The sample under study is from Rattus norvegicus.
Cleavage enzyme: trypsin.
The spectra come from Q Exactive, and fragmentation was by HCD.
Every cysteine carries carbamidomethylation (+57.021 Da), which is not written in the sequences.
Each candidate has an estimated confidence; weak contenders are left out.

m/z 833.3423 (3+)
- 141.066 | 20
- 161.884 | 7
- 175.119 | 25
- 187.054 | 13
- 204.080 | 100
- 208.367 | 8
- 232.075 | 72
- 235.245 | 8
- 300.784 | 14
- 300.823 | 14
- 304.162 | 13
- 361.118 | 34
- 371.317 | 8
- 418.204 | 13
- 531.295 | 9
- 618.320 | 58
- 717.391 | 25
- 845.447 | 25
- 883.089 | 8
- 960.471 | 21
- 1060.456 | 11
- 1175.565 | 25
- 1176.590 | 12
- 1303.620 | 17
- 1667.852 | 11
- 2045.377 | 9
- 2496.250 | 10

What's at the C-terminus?
R, that is, arginine.

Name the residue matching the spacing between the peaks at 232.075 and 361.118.
It works out to 129.043, which fits glutamate (E) (residue mass 129.043).

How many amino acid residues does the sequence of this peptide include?
Peptide length = 20 residues.

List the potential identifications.
CAEENCFM[+15.9949]HQSQDQVSLNER (confidence 99%)

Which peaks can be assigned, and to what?
175.119 -> y1, 204.080 -> a2, 232.075 -> b2, 304.162 -> y2, 361.118 -> b3, 418.204 -> y3, 618.320 -> y5, 717.391 -> y6, 845.447 -> y7, 960.471 -> y8, 1060.456 -> y17-18^2, 1175.565 -> y10, 1303.620 -> y11